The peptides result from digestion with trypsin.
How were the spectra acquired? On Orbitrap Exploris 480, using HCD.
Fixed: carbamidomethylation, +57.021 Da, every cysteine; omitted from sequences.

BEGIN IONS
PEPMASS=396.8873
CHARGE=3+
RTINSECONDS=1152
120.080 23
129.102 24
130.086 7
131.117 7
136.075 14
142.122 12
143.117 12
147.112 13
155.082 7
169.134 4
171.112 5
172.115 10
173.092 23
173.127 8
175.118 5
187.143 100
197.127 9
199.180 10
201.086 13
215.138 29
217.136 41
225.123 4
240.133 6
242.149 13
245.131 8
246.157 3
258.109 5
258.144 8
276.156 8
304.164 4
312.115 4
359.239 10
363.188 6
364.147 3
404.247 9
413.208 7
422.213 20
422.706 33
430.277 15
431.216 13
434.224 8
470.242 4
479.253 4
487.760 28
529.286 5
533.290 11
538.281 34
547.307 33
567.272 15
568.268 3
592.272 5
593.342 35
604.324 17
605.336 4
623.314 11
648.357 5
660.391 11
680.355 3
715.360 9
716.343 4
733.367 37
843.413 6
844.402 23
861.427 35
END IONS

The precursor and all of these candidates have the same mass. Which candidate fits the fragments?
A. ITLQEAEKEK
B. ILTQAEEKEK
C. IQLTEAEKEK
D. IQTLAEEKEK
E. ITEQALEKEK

The peptide is ITLQEAEKEK (A). b and y ion matches: 11 for A, 8 for B, 8 for C, 7 for D and 7 for E.

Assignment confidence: 99%
Marked peaks: y1 147.112, y2 276.156, y3 404.247, y4 533.290, y5 604.324, y6 733.367, y7 861.427, y7^2 431.216, y8^2 487.760, y9^2 538.281, b2 215.138, y1-H2O 129.102, y1-NH3 130.086, y2-H2O 258.144, y6-H2O 715.360, y6-NH3 716.343, y7-H2O 843.413, y7-NH3 844.402, y7-H2O^2 422.213, y7-NH3^2 422.706, b2-H2O 197.127, a2 187.143, int. EA-CO 173.092, int. EA 201.086, int. LQ 242.149, int. QE 258.109